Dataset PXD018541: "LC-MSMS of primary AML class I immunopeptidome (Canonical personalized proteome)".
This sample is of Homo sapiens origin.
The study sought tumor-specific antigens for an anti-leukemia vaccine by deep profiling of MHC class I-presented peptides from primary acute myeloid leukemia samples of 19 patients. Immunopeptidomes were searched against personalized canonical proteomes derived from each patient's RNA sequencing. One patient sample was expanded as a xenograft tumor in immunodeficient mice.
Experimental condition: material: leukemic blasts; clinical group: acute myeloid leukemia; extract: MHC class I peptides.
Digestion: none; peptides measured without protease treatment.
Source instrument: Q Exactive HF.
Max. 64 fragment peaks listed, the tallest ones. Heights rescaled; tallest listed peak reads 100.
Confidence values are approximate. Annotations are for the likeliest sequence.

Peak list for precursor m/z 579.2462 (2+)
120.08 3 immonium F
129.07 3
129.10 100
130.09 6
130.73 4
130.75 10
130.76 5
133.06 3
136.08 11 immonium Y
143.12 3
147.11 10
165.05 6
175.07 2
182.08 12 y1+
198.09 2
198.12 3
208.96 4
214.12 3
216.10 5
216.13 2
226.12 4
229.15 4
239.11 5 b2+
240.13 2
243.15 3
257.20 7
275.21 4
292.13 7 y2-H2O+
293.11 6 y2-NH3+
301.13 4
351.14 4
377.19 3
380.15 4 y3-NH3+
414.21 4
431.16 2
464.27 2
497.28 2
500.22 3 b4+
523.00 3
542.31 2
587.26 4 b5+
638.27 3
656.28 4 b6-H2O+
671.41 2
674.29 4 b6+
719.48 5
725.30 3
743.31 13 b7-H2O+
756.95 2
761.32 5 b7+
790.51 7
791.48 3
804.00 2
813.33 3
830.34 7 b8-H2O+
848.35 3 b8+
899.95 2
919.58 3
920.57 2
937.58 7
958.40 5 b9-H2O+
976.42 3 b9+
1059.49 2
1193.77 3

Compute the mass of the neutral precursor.
By the relation M = (m/z − 1.00728) × 2, M is 1156.478 Da.

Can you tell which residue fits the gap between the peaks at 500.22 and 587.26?
Measured gap 87.04 versus residue mass 87.03: a match to serine (S).

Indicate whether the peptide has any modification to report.
No modifications to list.

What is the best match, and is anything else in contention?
{"HTFNSSSSQY": 0.99}

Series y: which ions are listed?
y1.

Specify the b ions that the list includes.
b2, b4, b5, b6, b7, b8 and b9.

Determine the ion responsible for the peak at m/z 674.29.
The signal at m/z 674.29 corresponds to b6+, namely the first 6 residues (HTFNSS), charge 1+.